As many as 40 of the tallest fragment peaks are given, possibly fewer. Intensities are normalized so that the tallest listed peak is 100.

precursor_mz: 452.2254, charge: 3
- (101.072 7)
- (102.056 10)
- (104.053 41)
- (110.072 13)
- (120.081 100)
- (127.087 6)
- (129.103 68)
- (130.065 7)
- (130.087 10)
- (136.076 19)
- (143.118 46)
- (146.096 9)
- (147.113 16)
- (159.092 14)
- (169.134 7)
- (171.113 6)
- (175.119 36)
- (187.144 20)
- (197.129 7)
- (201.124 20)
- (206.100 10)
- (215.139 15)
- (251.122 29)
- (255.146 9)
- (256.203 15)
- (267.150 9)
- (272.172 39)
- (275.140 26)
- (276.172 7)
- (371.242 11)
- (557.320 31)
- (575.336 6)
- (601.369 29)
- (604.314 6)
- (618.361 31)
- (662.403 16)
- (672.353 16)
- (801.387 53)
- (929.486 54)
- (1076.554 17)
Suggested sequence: MFFKEDWVPR (near certain)
Elemental formula: C65H91N15O15S
Precursor error: +0.3 ppm
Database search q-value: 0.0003
Taxon: Enterobacter cloacae
Measured neutral mass: 1353.654 Da
Order not fixed by the main ion series: M1-F2
Annotation: 175.119 is y1, 272.172 is y2, 371.242 is y3, 557.320 is y4, 672.353 is y5, 801.387 is y6, 929.486 is y7, 1076.554 is y8, 255.146 is y2-NH3, 251.122 is a2, 169.134 is VP-CO internal, 197.129 is VP internal, 276.172 is FK internal, 102.056 is imm E, 104.053 is imm M, 120.081 is imm F, 159.092 is imm W

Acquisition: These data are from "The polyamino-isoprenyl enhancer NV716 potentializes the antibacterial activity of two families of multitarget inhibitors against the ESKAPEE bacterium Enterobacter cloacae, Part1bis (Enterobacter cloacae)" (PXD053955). Sample from Enterobacter cloacae. Sample details: strain: ATCC 23355; material: cell lysate; extract: streptavidin enrichment of click-labelled proteins. The enzyme used for digestion was trypsin. What were the spectra measured on? Q Exactive Plus. Charge deconvolution was applied to those fragments whose charge was readable.